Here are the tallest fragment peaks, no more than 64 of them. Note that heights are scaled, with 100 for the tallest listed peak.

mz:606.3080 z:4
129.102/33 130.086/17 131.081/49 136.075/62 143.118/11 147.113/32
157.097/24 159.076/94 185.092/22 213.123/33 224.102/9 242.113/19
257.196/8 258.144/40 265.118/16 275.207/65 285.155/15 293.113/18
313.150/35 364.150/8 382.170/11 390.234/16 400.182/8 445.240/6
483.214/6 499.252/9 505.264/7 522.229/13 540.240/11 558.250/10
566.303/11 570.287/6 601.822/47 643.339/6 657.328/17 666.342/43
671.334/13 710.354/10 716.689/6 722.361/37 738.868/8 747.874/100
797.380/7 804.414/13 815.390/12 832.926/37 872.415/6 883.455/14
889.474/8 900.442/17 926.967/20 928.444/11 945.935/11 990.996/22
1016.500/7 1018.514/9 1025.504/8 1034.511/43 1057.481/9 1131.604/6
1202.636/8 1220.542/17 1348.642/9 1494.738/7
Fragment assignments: 129.10 -> y1-H2O, 130.09 -> y1-NH3, 131.08 -> a2, 136.08 -> immonium Y, 147.11 -> y1, 157.10 -> PS-CO internal, 159.08 -> b2, 185.09 -> PS internal, 224.10 -> PSG-H2O internal, 242.11 -> PSG internal, 257.20 -> y2-H2O, 258.14 -> b3, 265.12 -> YE-CO internal, 275.21 -> y2, 293.11 -> YE internal, 313.15 -> PSGA internal, 364.15 -> YEA internal, 390.23 -> y3, 400.18 -> PSGAS internal, 445.24 -> y7^2, 499.25 -> b6, 505.26 -> y4, 566.30 -> y9^2, 570.29 -> b7, 601.82 -> y10^2, 666.34 -> y11^2, 722.36 -> y20^3, 738.87 -> y12-H2O^2, 747.87 -> y12^2, 797.38 -> b10-H2O, 804.41 -> y13^2, 815.39 -> b10, 832.93 -> y14^2, 883.46 -> y15^2, 889.47 -> y7, 926.97 -> y16^2, 991.00 -> y18^2, 1018.51 -> y8, 1025.50 -> y19-H2O^2, 1034.51 -> y19^2, 1131.60 -> y9, 1202.64 -> y10, 1494.74 -> y12
Best match: SAVPSGASTGIYEALELRDDDKK
P(correct): 99%
Chemical formula: C103H168N28O39 | Calculated mass: 2421.2023 Da | Precursor mass error: +0.2 ppm | Intensity explained: 81% | Bond coverage: 19 of 22 | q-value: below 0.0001 | Species: Marchantia polymorpha

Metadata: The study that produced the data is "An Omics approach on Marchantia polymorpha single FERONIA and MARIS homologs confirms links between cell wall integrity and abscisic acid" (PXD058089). Sampled organism(s): Marchantia polymorpha. Proteins were cut into peptides with trypsin. Instrument = Q Exactive Plus; fragmentation = HCD.